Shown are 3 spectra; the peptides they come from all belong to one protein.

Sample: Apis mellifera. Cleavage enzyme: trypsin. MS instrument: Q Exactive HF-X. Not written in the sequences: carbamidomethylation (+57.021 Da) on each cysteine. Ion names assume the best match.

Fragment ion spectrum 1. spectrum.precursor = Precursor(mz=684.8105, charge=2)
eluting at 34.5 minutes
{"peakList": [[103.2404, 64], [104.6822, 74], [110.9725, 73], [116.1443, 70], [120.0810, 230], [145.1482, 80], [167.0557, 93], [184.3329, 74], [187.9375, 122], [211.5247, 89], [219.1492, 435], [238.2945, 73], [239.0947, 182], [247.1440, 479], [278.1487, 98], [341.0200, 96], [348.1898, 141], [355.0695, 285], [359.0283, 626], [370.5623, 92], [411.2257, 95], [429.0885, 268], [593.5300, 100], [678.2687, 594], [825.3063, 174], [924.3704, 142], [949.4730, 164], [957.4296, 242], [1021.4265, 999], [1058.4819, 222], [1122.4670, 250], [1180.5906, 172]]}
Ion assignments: y5 = 678.2687, y6 = 825.3063, y7 = 924.3704, y8 = 1021.4265, y9 = 1122.4670, b2 = 247.1440, b3 = 348.1898, y8-CH4SO = 957.4296, a2 = 219.1492, F immonium = 120.0810
ID: FVTPVM(ox)PCNCK, near certain, 99%

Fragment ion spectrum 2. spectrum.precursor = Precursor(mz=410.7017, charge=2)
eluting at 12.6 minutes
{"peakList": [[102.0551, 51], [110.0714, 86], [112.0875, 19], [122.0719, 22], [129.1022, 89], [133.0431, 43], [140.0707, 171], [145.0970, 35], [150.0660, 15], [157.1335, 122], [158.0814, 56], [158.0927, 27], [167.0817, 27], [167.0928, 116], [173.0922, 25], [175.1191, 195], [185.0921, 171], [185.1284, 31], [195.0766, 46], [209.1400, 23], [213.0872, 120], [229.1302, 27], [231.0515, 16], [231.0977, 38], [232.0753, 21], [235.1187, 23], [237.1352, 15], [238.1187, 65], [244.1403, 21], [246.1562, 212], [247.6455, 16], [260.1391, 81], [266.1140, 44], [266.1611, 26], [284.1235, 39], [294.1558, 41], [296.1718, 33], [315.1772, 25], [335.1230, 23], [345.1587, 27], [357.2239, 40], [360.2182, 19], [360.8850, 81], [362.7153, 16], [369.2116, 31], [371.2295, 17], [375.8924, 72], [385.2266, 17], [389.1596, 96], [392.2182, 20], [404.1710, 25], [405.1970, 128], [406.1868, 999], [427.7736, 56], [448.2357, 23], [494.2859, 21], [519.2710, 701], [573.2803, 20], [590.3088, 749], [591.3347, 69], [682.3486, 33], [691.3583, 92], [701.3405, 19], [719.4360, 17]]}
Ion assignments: y1 = 175.1191, y2 = 246.1562, y3 = 406.1868, y4 = 519.2710, y4²⁺ = 260.1391, y5 = 590.3088, y6 = 691.3583, b2 = 231.0977, y1-NH3 = 158.0927, y2-NH3 = 229.1302, y3-NH3 = 389.1596, y5-NH3 = 573.2803, b2-H2O = 213.0872, b3-H2O = 284.1235, a1 = 102.0551, TA-CO internal = 145.0970, AL-CO internal = 157.1335, TA internal = 173.0922, AL internal = 185.1284, CA internal = 232.0753, ALC internal = 345.1587, R-NH3 immonium = 112.0875, C(cam) immonium = 133.0431
ID: ETALCAR, near certain, 99%

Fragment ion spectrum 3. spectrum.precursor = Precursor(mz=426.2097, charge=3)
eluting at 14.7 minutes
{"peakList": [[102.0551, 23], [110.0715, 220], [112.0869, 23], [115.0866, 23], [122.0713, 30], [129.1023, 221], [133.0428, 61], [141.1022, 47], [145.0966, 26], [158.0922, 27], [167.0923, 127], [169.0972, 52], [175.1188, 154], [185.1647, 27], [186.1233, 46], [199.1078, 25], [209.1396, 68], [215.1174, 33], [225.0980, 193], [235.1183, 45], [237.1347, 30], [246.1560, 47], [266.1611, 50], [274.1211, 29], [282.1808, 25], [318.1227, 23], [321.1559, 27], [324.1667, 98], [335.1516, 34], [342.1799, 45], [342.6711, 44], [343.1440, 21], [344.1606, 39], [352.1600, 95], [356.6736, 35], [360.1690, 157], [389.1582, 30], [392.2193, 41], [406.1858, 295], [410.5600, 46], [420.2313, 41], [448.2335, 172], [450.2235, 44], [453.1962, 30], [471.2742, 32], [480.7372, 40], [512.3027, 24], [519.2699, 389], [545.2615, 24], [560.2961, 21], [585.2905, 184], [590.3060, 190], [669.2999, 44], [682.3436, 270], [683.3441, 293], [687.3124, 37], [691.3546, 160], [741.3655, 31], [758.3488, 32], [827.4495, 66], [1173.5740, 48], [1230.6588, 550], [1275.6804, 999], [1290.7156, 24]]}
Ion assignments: y1 = 175.1188, y2 = 246.1560, y3 = 406.1858, y4 = 519.2699, y5 = 590.3060, y6 = 691.3546, b3 = 360.1690, b6 = 687.3124, b6²⁺ = 344.1606, b7 = 758.3488, y1-NH3 = 158.0922, y3-NH3 = 389.1582, y8-H2O²⁺ = 450.2235, b3-NH3 = 343.1440, b6-H2O = 669.2999, b6-H2O²⁺ = 335.1516, a1 = 133.0428, E immonium = 102.0551, R-NH3 immonium = 112.0869
ID: CKAPETALCAR, near certain, 99%

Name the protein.
Apamin (P01500).

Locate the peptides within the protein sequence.
FVTPVMPCNCK (21-31), CKAPETALCAR (30-40), ETALCAR (34-40).

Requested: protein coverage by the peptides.
20 of its 46 residues (43%).